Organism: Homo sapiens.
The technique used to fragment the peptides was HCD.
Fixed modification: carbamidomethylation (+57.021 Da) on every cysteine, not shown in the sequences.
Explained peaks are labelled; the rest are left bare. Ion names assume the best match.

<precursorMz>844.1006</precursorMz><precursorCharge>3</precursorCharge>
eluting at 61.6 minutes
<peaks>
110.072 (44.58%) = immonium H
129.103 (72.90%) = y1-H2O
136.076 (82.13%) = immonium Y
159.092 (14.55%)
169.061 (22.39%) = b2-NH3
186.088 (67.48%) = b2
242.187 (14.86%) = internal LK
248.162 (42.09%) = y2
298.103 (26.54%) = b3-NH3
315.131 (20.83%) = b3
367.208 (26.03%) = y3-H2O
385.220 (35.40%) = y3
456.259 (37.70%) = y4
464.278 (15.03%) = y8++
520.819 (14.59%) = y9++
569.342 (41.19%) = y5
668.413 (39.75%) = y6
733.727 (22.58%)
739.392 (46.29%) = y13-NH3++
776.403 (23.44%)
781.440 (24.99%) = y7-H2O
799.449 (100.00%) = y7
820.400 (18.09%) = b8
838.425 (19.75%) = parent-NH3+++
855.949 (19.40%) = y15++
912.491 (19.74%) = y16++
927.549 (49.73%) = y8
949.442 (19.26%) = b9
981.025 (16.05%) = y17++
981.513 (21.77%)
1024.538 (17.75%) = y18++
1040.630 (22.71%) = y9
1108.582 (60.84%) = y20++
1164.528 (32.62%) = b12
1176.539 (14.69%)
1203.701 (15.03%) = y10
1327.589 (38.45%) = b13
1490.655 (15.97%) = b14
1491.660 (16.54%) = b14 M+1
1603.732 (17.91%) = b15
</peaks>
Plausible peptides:
* ANEPASHLESAGYYLKMVIAHTK (prob. 0.99)
PTMs: none; Chemical formula: C113H176N30O34S; Monoisotopic mass: 2529.2686 Da; Mass error: +4.5 ppm; Source protein: Beta-glucuronidase (GUSB, P08236); Protein positions: 449-471; Species: Homo sapiens